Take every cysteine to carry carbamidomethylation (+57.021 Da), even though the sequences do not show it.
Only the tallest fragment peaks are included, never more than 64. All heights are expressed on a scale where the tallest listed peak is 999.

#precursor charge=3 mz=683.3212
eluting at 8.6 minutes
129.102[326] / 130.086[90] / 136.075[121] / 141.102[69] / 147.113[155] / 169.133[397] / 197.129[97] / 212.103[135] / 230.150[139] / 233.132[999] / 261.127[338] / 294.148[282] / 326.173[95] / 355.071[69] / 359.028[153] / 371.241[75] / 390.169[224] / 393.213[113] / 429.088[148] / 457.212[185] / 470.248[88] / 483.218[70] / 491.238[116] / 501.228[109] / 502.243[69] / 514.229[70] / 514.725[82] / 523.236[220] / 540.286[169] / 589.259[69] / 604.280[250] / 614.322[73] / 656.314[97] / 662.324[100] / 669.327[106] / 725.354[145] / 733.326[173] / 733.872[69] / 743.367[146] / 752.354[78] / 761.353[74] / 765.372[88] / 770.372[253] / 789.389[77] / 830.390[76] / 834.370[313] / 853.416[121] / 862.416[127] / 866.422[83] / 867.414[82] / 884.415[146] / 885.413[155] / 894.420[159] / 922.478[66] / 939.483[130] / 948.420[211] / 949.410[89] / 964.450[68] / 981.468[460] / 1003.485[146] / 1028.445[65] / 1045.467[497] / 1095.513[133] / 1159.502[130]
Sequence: M[Oxidation]LEEK[GG]KNPNTEFYM[Oxidation]K [fair]; alternatively M[Oxidation]LEEKK[GG]NPNTEFYM[Oxidation]K [speculative]
The peaks do not settle the modification site.
Peaks accounted for, taking the likeliest candidate: 147.113 = y_1; 294.148 = y_2; 457.212 = y_3; 604.280 = y_4; 733.326 = y_5; 834.370 = y_6; 948.420 = y_7; 1045.467 = y_8; 523.236 = y_8++; 1159.502 = y_9; 765.372 = y_11++; 894.420 = y_13++; 261.127 = b_2; 390.169 = b_3; 761.353 = b_5; 1003.485 = b_7; 502.243 = b_7++; 129.102 = y_1-H2O; 130.086 = y_1-NH3; 230.150 = y_2-CH4SO; 393.213 = y_3-CH4SO; 669.327 = y_5-CH4SO; 770.372 = y_6-CH4SO; 884.415 = y_7-CH4SO; 981.468 = y_8-CH4SO; 1028.445 = y_8-NH3; 491.238 = y_8-CH4SO++; 514.229 = y_8-H2O++; 514.725 = y_8-NH3++; 1095.513 = y_9-CH4SO; 862.416 = y_13-CH4SO++; 885.413 = y_13-H2O++; 197.129 = b_2-CH4SO; 326.173 = b_3-CH4SO; 939.483 = b_7-CH4SO; 233.132 = a_2; 212.103 = int. NP; 371.241 = int. K[GG]K; 483.218 = int. EEK[GG]-H2O; 501.228 = int. EEK[GG]; 589.259 = int. PNTEF; 614.322 = int. EK[GG]KN; 136.075 = imm Y

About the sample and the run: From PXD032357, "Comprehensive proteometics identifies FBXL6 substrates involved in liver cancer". The biological source of the sample is Mus musculus. Recorded for this sample: material: liver tissue; health: hepatocellular carcinoma. Proteolytic enzyme: trypsin. Precursors were fragmented using HCD; instrument: Orbitrap Fusion.